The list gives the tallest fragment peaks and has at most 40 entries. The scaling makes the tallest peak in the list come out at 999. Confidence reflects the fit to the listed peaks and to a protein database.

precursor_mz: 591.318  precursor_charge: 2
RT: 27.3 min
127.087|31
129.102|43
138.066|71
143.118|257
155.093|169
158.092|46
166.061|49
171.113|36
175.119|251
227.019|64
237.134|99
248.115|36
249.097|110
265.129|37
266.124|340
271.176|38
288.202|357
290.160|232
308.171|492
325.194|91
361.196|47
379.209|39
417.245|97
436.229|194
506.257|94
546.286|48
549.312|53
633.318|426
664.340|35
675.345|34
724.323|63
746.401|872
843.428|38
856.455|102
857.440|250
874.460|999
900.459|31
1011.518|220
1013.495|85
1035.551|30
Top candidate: AVHQLSEELR (99%)
PTMs: none; Calculated mass: 1180.6200 Da; Cleavages seen: 8 of 9; Species: Homo sapiens; Order not fixed by the main ion series: A1-V2
Explained peaks: 143.118 a2; 158.092 y1-NH3; 171.113 b2; 175.119 y1; 237.134 internal-VH; 266.124 internal-HQ; 271.176 y2-NH3; 288.202 y2; 290.160 b3-H2O; 308.171 b3; 379.209 internal-HQL; 417.245 y3; 436.229 b4; 546.286 y4; 549.312 b5; 633.318 y5; 746.401 y6; 856.455 y7-H2O; 857.440 y7-NH3; 874.460 y7; 1011.518 y8

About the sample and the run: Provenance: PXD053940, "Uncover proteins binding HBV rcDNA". The sample was taken from Homo sapiens. Host proteins taking part in repair of hepatitis B virus relaxed circular DNA into cccDNA were sought with an in vitro repair system. Streptavidin beads carrying biotinylated HBV rcDNA, or beads without rcDNA as control, were incubated with HepG2-NTCP-K7 cell extract, and the bound proteins were identified by mass spectrometry. Conditions of this sample: strain: HepG2-NTCP-K7; material: cell extract; time: 5 min; extract: streptavidin bead pull-down, urea elution. The proteins were cleaved with trypsin. Instrument: Orbitrap Exploris 480; fragmentation: HCD.